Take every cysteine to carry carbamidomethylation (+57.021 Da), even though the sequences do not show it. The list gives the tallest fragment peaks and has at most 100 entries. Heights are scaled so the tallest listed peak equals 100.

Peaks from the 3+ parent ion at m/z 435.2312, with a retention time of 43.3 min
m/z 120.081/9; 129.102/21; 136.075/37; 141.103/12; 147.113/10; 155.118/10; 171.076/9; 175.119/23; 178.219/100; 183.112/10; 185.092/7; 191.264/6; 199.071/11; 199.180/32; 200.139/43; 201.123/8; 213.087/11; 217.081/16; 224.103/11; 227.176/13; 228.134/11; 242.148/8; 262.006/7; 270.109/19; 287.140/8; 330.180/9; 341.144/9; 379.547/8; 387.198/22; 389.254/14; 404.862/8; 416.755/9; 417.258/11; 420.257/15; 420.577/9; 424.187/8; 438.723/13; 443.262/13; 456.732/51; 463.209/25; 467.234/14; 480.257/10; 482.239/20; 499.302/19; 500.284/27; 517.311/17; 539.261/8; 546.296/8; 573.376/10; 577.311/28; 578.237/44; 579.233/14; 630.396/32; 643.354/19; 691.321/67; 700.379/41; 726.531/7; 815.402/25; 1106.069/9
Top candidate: ILSGK[GG]IDQCR 0.99
Modifications: a diglycine remnant of ubiquitin on K5
Matched intensity: 25%
Organism: Homo sapiens
Annotated peaks:
175.119 y1
199.180 a2
227.176 b2
387.198 int SGK[GG]
463.209 y3
467.234 y6²⁺
500.284 int LSGK[GG]
539.261 y8²⁺
578.237 y4
691.321 y5

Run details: The sample is from Homo sapiens. Experimental condition: strain: HEK293T; material: cells; extract: K-ε-GG ubiquitin remnant peptide enrichment. The protein sample was treated with trypsin for digestion. Acquired on Orbitrap Fusion Lumos with HCD.